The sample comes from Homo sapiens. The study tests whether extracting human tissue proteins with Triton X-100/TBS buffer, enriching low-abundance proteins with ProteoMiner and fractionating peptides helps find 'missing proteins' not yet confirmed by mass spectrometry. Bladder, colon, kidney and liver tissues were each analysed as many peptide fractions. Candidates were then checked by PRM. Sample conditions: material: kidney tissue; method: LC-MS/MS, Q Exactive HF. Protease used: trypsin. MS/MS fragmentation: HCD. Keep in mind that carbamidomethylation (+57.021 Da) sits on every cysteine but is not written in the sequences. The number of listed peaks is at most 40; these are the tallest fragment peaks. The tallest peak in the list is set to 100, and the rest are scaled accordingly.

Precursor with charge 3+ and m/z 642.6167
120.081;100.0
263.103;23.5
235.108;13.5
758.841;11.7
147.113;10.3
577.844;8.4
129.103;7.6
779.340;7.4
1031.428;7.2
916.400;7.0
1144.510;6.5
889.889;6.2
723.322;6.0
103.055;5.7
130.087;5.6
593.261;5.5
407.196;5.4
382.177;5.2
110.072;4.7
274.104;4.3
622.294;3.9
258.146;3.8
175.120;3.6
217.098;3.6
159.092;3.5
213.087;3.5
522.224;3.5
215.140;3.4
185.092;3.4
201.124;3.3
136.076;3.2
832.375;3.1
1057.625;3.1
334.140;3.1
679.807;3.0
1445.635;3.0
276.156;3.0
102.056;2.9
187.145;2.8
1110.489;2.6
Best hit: FN(deam)FASDVLDHWADMEK (prob. 99%)
Modifications: deamidation on N2
Precursor error: -1.0 ppm
Intensity explained: 85%
Bond coverage: 15 of 15
Observed mass: 1924.828 Da
Fragment matches:
147.113 y1
276.156 y2
407.196 y3
522.224 y4
593.261 y5
779.340 y6
916.400 y7
1031.428 y8
1144.510 y9
622.294 y10²⁺
679.807 y11²⁺
1445.635 y12
723.322 y12²⁺
758.841 y13²⁺
832.375 y14²⁺
889.889 y15²⁺
263.103 b2
129.103 y1-H2O
130.087 y1-NH3
258.146 y2-H2O
235.108 a2
382.177 a3
274.104 int(ASD)
334.140 int(N(deam)FA)
102.056 imm E
110.072 imm H
120.081 imm F
159.092 imm W